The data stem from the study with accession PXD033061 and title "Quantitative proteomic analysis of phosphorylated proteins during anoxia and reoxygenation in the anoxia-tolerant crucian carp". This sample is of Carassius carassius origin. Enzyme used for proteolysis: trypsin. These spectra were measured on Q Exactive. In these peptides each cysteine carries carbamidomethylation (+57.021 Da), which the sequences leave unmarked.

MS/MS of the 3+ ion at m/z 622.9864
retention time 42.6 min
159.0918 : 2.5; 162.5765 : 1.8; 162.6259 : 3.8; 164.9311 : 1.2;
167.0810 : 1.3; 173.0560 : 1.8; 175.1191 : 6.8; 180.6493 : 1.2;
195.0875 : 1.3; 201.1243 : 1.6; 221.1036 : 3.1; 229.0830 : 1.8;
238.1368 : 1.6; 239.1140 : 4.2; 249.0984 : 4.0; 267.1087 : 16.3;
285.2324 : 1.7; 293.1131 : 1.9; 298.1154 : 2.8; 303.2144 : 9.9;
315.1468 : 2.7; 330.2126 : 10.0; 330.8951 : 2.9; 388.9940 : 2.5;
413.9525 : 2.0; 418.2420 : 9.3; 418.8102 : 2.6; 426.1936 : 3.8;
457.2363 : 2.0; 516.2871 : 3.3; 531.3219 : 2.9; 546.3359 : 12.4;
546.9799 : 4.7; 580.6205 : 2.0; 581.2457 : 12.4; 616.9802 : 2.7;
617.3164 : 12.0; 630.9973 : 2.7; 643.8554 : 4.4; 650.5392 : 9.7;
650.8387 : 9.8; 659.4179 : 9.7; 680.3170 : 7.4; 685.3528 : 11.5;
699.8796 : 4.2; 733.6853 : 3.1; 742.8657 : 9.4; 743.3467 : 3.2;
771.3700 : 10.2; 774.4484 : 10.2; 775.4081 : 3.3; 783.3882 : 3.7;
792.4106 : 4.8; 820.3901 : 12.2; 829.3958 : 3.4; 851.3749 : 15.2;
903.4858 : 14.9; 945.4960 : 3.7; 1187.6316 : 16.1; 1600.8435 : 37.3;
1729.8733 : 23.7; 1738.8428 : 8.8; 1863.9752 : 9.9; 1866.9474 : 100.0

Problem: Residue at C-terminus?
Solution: Residue: lysine (K).

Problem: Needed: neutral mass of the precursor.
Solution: The value is 1865.937 Da, the product of (m/z − 1.00728) and 3.

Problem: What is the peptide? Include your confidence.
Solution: HEWQVNGLEDIKDRK
Est. probability: 99%

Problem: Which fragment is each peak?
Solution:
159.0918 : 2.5 [imm W]; 162.5765 : 1.8 [n/a]; 162.6259 : 3.8 [n/a]; 164.9311 : 1.2 [n/a];
167.0810 : 1.3 [n/a]; 173.0560 : 1.8 [n/a]; 175.1191 : 6.8 [n/a]; 180.6493 : 1.2 [n/a];
195.0875 : 1.3 [n/a]; 201.1243 : 1.6 [n/a]; 221.1036 : 3.1 [n/a]; 229.0830 : 1.8 [n/a];
238.1368 : 1.6 [n/a]; 239.1140 : 4.2 [a2]; 249.0984 : 4.0 [b2-H2O]; 267.1087 : 16.3 [b2];
285.2324 : 1.7 [n/a]; 293.1131 : 1.9 [n/a]; 298.1154 : 2.8 [n/a]; 303.2144 : 9.9 [y2];
315.1468 : 2.7 [internal WQ]; 330.2126 : 10.0 [y5²⁺]; 330.8951 : 2.9 [n/a]; 388.9940 : 2.5 [n/a];
413.9525 : 2.0 [n/a]; 418.2420 : 9.3 [y3]; 418.8102 : 2.6 [n/a]; 426.1936 : 3.8 [b7²⁺];
457.2363 : 2.0 [n/a]; 516.2871 : 3.3 [n/a]; 531.3219 : 2.9 [n/a]; 546.3359 : 12.4 [y4];
546.9799 : 4.7 [n/a]; 580.6205 : 2.0 [n/a]; 581.2457 : 12.4 [b4]; 616.9802 : 2.7 [prec-H2O³⁺];
617.3164 : 12.0 [prec-NH3³⁺]; 630.9973 : 2.7 [n/a]; 643.8554 : 4.4 [y11²⁺]; 650.5392 : 9.7 [n/a];
650.8387 : 9.8 [n/a]; 659.4179 : 9.7 [y5]; 680.3170 : 7.4 [b5]; 685.3528 : 11.5 [n/a];
699.8796 : 4.2 [n/a]; 733.6853 : 3.1 [n/a]; 742.8657 : 9.4 [n/a]; 743.3467 : 3.2 [n/a];
771.3700 : 10.2 [n/a]; 774.4484 : 10.2 [y6]; 775.4081 : 3.3 [n/a]; 783.3882 : 3.7 [n/a];
792.4106 : 4.8 [y13-NH3²⁺]; 820.3901 : 12.2 [n/a]; 829.3958 : 3.4 [n/a]; 851.3749 : 15.2 [b7];
903.4858 : 14.9 [y7]; 945.4960 : 3.7 [n/a]; 1187.6316 : 16.1 [y10]; 1600.8435 : 37.3 [y13];
1729.8733 : 23.7 [y14]; 1738.8428 : 8.8 [n/a]; 1863.9752 : 9.9 [n/a]; 1866.9474 : 100.0 [prec]

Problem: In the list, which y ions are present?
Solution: y2, y3, y4, y5, y6, y7, y10, y11, y13 and y14.

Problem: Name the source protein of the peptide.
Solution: Cofilin-2-like isoform X1 (LOC113114163, A0A6P6QUC6, Carassius auratus), residues 165 to 179 (other genes whose proteins hold it: 1).